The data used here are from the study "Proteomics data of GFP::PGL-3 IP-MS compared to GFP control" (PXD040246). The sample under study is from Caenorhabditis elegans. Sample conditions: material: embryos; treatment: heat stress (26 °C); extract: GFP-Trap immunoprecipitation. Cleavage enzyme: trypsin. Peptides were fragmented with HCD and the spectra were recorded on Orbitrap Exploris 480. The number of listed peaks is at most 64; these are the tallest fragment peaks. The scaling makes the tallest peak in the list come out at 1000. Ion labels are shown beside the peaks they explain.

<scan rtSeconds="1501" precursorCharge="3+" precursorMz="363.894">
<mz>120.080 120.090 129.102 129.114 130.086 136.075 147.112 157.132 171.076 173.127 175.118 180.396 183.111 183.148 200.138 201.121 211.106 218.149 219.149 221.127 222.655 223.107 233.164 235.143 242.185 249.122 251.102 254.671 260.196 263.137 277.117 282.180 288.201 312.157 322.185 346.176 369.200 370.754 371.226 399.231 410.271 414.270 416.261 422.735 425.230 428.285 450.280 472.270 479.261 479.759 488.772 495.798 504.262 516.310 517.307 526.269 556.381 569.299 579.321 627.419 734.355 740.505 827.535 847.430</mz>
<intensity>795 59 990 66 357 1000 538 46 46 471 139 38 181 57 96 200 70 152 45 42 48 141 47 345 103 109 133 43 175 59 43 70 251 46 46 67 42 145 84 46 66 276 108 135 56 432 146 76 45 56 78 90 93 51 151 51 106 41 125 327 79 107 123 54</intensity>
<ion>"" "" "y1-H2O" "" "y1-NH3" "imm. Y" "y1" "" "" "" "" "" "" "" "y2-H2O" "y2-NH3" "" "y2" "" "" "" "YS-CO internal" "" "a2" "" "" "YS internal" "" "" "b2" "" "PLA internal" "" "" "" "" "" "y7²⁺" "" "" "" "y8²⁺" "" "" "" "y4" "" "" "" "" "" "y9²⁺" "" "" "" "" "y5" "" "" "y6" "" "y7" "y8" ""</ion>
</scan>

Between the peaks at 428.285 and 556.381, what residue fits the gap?
Spacing 128.096 -> lysine (K), residue mass 128.095.

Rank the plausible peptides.
VYSLAKPLAK
How sure: 0.99
Lower-ranked matches: nothing close

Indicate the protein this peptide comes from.
Pescadillo homolog (lpd-7, Q95Y89), residues 268 to 277.